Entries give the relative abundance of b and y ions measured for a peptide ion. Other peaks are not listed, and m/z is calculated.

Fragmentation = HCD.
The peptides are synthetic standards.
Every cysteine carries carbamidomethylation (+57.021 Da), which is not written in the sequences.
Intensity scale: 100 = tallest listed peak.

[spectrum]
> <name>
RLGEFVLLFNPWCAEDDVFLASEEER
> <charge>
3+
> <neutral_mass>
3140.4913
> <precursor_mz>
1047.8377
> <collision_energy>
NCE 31
idx  mass  INTENSITY [%]  Ion
1  175.119  25  y1
2  304.162  15  y2
3  408.242  7  b7^2+
4  433.204  19  y3
5  562.247  10  y4
6  603.325  10  b5
7  643.866  11  b11^2+
8  649.279  55  y5
9  702.393  29  b6
10  720.316  71  y6
11  815.477  49  b7
12  833.400  54  y7
13  928.561  52  b8
14  976.920  13  y16^2+
15  980.468  70  y8
16  1075.630  47  b9
17  1079.537  25  y9
18  1189.673  100  b10
19  1194.564  15  y10
20  1309.591  23  y11
21  1438.633  16  y12
22  1509.670  25  y13
23  1669.701  13  y14

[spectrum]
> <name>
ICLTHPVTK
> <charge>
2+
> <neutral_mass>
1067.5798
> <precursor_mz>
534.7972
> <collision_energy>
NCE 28
idx  mass  INTENSITY [%]  Ion
1  147.113  20  y1
2  248.160  16  y2
3  274.122  56  b2
4  347.229  3  y3
5  387.206  6  b3
6  398.240  3  y7^2+
7  444.282  51  y4
8  478.255  77  y8^2+
9  488.254  3  b4
10  581.341  16  y5
11  625.313  10  b5
12  682.388  42  y6
13  795.472  100  y7
14  821.434  9  b7
15  922.482  5  b8
16  955.503  52  y8

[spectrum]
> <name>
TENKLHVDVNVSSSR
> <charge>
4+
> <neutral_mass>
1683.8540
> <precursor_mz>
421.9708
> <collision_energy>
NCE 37
idx  mass  INTENSITY [%]  Ion
1  175.119  66  y1
2  231.098  28  b2
3  237.121  4  b4^2+
4  262.151  22  y2
5  349.183  76  y3
6  362.193  3  b6^2+
7  436.215  100  y4
8  469.241  61  b8^2+
9  473.235  4  b4
10  518.775  4  b9^2+
11  575.796  6  b10^2+
12  586.320  4  b5
13  723.378  7  b6

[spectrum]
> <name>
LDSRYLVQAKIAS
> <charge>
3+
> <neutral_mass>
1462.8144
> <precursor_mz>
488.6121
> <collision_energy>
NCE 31
idx  mass  INTENSITY [%]  Ion
1  106.050  27  y1
2  177.087  11  y2
3  229.118  23  b2
4  236.629  2  b4^2+
5  290.171  6  y3
6  309.184  4  y6^2+
7  316.150  1  b3
8  318.161  8  b5^2+
9  358.719  3  y7^2+
10  374.703  14  b6^2+
11  418.266  25  y4
12  472.251  12  b4
13  489.303  51  y5
14  523.785  2  b9^2+
15  574.843  3  y10^2+
16  587.833  32  b10^2+
17  617.362  45  y6
18  618.359  44  y11^2+
19  635.315  50  b5
20  644.375  9  b11^2+
21  675.872  36  y12^2+
22  679.893  5  b12^2+
23  716.430  9  y7
24  748.399  100  b6
25  847.467  33  b7
26  975.526  5  b8
27  1046.563  7  b9
28  1174.658  1  b10

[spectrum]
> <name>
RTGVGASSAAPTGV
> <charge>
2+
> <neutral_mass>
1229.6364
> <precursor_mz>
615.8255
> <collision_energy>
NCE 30
idx  mass  INTENSITY [%]  Ion
1  118.086  1  y1
2  175.108  5  y2
3  276.155  5  y3
4  315.172  1  b7^2+
5  315.178  1  b3
6  358.688  1  b8^2+
7  373.208  72  y4
8  394.206  3  b9^2+
9  414.246  1  b4
10  429.725  5  b10^2+
11  444.245  7  y5
12  471.267  1  b5
13  478.251  3  b11^2+
14  515.282  1  y6
15  528.775  2  b12^2+
16  542.305  2  b6
17  557.286  1  b13^2+
18  602.314  1  y7
19  629.337  2  b7
20  689.346  1  y8
21  716.369  3  b8
22  787.406  14  b9
23  817.405  1  y10
24  858.443  100  b10
25  973.495  1  y12
26  1056.543  4  b12
27  1113.565  2  b13

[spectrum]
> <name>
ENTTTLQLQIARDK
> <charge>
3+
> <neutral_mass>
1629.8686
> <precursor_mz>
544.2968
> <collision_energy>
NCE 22
idx  mass  INTENSITY [%]  Ion
1  147.113  1  y1
2  244.093  7  b2
3  245.143  1  y4^2+
4  301.685  2  y5^2+
5  345.140  2  b3
6  365.714  2  y6^2+
7  422.256  5  y7^2+
8  486.285  18  y8^2+
9  489.278  2  y4
10  542.827  50  y9^2+
11  593.351  100  y10^2+
12  602.362  2  y5
13  643.875  67  y11^2+
14  694.399  62  y12^2+
15  730.421  1  y6
16  751.420  7  y13^2+
17  843.505  1  y7

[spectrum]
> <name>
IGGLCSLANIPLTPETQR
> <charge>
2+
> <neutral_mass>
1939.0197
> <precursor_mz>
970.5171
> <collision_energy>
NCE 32
idx  mass  INTENSITY [%]  Ion
1  171.113  6  b2
2  175.119  8  y1
3  228.134  8  b3
4  404.225  6  y3
5  630.321  28  y5
6  701.365  5  b7
7  731.368  11  y6
8  772.402  3  b8
9  886.445  7  b9
10  941.505  100  y8
11  999.529  6  b10
12  1054.589  8  y9
13  1168.632  19  y10
14  1239.669  19  y11
15  1439.785  6  y13

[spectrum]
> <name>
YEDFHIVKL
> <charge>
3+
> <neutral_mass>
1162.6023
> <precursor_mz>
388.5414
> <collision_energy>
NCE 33
idx  mass  INTENSITY [%]  Ion
1  132.102  59  y1
2  260.197  100  y2
3  293.113  15  b2
4  305.208  41  y5^2+
5  346.637  3  b5^2+
6  359.265  36  y3
7  378.742  17  y6^2+
8  408.140  17  b3
9  436.255  11  y7^2+
10  472.349  21  y4
11  500.777  7  y8^2+
12  609.408  18  y5
13  692.267  9  b5
14  756.477  4  y6

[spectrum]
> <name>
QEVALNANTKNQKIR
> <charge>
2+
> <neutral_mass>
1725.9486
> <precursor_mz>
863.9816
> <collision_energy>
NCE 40
idx  mass  INTENSITY [%]  Ion
1  175.119  43  y1
2  258.108  100  b2
3  288.203  18  y2
4  357.177  54  b3
5  416.298  17  y3
6  428.214  17  b4
7  444.275  1  y7^2+
8  501.296  4  y8^2+
9  536.815  5  y9^2+
10  541.298  1  b5
11  544.357  17  y4
12  593.836  9  y10^2+
13  650.378  5  y11^2+
14  658.399  32  y5
15  685.897  4  y12^2+
16  735.431  1  y13^2+
17  786.494  23  y6
18  887.542  23  y7
19  1001.585  38  y8
20  1072.622  44  y9
21  1186.665  80  y10
22  1299.749  39  y11
23  1370.786  42  y12
24  1469.855  16  y13